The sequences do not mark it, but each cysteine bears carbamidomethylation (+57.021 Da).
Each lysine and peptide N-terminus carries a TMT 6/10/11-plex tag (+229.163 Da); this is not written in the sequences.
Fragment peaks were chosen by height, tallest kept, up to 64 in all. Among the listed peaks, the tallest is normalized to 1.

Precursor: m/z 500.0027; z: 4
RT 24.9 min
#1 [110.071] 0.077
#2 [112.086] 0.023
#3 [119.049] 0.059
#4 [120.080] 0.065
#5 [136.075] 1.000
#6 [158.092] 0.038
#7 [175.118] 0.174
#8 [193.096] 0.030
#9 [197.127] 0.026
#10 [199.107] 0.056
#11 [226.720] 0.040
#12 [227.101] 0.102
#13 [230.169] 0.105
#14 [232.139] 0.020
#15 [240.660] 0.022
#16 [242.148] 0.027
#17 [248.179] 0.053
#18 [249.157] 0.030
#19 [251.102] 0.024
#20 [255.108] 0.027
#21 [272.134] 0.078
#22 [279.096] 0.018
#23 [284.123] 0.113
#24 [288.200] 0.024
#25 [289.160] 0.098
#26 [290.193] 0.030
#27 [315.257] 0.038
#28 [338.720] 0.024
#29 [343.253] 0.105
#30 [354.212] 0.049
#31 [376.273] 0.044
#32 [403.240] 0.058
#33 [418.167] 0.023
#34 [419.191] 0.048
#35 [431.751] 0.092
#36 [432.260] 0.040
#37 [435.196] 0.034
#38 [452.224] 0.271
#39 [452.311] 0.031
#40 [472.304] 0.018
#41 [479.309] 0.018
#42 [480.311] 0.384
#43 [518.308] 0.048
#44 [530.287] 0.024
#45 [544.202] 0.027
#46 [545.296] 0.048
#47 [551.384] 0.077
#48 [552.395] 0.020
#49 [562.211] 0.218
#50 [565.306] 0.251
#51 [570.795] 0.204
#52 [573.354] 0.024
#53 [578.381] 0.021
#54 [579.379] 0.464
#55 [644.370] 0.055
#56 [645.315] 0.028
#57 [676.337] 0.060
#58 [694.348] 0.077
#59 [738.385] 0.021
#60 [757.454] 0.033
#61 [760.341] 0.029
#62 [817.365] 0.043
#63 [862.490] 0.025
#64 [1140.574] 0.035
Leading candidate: IHVPEGYDYELYNR
Probability: 99%
Runners-up: none found
Molecular formula: C89[13C]4H134N21[15N]O27 | Monoisotopic mass: 1995.9893 Da | Error: -3.8 ppm | Share of listed intensity explained: 82% | Backbone bonds with an ion: 12 of 13 | From protein: UDP-arabinopyranose mutase 2 (RGP2, Q9LFW1) | Residues: 59-72 | Organism: Arabidopsis thaliana | Measured neutral mass: 1995.982 Da | Order not fixed by the main ion series: Y7-D8
Annotation: 110.071 is imm. H; 112.086 is imm. R-NH3; 136.075 is imm. Y; 158.092 is y1-NH3; 175.118 is y1; 197.127 is int. VP; 199.107 is int. PE-CO; 227.101 is int. PE; 230.169 is cleaved tag; 240.660 is b2++; 251.102 is int. YD-CO; 272.134 is y2-NH3; 279.096 is int. YD; 284.123 is int. PEG; 289.160 is y2; 290.193 is b3++; 315.257 is a1; 338.720 is b4++; 343.253 is b1; 403.240 is b5++; 431.751 is b6++; 432.260 is b6++ 13C; 435.196 is y3-NH3; 452.224 is y3; 452.311 is a2; 480.311 is b2; 551.384 is a3; 552.395 is a3 13C; 562.211 is int. PEGYD; 565.306 is y4; 570.795 is b8++; 579.379 is b3; 676.337 is y5-H2O; 694.348 is y5; 862.490 is b6; 1140.574 is b8

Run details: Derived from Arabidopsis thaliana. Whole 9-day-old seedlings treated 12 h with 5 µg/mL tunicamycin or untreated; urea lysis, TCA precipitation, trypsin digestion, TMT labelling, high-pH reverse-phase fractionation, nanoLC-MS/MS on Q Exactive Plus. Conditions of this sample: material: whole seedlings. Peptides were produced with trypsin as the protease. Tandem mass spectra were obtained by HCD.